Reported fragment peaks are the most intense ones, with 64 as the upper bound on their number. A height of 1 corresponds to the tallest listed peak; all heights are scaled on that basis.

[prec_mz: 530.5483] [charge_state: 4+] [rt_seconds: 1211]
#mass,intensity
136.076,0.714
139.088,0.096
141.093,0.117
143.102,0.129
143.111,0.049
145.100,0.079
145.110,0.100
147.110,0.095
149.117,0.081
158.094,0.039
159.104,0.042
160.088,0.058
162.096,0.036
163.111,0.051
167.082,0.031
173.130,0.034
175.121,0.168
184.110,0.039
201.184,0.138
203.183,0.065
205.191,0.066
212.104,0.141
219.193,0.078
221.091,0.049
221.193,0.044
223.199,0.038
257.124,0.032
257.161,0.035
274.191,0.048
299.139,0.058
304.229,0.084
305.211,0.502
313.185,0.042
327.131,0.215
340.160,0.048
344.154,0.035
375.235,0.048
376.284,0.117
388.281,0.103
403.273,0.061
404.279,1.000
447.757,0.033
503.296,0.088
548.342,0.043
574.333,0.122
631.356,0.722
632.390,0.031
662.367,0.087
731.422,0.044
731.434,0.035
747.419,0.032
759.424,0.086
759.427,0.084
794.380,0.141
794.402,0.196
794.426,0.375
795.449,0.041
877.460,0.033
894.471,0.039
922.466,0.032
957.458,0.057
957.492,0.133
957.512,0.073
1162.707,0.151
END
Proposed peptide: (+304.21)-VPNDK(+304.21)YYGAQTVR
Match confidence: 99%
Modifications: an iTRAQ 8-plex tag on the N-terminus and an iTRAQ 8-plex tag on K5
Elemental formula: C81[13C]14H151N25[15N]2O27
Calculated monoisotopic mass: 2118.1683 Da
Mass error: -2.0 ppm
From protein: Fumarate hydratase, mitochondrial (FH, A0ABI7WHS5)
Residues: 84-96
Measured neutral mass: 2118.164 Da
Order not shown by the fragments: P2-K5
Assigned peaks: {"175.121": "y1", "274.191": "y2", "375.235": "y3", "503.296": "y4", "574.333": "y5", "631.356": "y6", "794.426": "y7", "957.492": "y8", "404.279": "b1", "1162.707": "b5", "158.094": "y1-NH3", "257.161": "y2-NH3", "376.284": "a1", "184.110": "int. PN-CO", "212.104": "int. PN", "221.091": "int. YG", "257.124": "int. GAQ", "327.131": "int. PND", "136.076": "immonium Y", "305.211": "whole tag"}

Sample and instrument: This one is from Felis catus. Recorded for this sample: time: 7 days post-infection. The protease here was trypsin. Spectra were acquired on TripleTOF 5600.